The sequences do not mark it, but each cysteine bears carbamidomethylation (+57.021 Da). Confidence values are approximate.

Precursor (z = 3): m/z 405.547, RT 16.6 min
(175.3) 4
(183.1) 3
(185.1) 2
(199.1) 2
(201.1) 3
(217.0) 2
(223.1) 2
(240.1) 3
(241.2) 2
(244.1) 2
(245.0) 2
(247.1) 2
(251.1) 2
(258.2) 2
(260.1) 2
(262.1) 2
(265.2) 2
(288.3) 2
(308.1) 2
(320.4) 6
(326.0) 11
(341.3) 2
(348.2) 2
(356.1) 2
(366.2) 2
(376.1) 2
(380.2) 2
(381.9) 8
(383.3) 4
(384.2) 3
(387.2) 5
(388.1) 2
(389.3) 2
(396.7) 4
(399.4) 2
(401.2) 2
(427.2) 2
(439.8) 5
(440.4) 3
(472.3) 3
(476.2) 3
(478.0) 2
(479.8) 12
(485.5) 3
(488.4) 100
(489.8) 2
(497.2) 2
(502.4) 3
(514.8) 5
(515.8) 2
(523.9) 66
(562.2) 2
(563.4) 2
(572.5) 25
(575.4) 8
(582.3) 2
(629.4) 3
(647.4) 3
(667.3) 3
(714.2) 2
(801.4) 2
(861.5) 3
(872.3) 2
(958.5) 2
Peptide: APAPFRPSSER
ID confidence: very high, 98%
Calculated monoisotopic mass: 1213.6204 Da
Share of listed intensity explained: 59%
Cleavages seen: 6 of 10
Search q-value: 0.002
Source protein: 182 kDa tankyrase-1-binding protein (Tnks1bp1, P58871)
Protein's organism: Mus musculus
Neutral mass: 1213.619 Da
Stretches of unproven order: F5-R6, P7-E10
Ion assignments: 175.3 = y1, 326.0 = y8^3+, 439.8 = y7^2+, 488.4 = y8^2+, 523.9 = y9^2+, 572.5 = y10^2+, 575.4 = y5

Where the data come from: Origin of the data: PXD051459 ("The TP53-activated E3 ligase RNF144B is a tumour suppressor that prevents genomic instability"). Sample source (organism): Mus musculus. Sample details: material: oncogene-expressing (E1A, HRas G12V) mouse embryonic fibroblasts; genotype: control shRNA (Renilla); medium: DMEM with 10% FBS. The digesting enzyme was trypsin. MS/MS on Orbitrap Eclipse, fragmentation by HCD. Fragment tolerance: 0.5 m/z.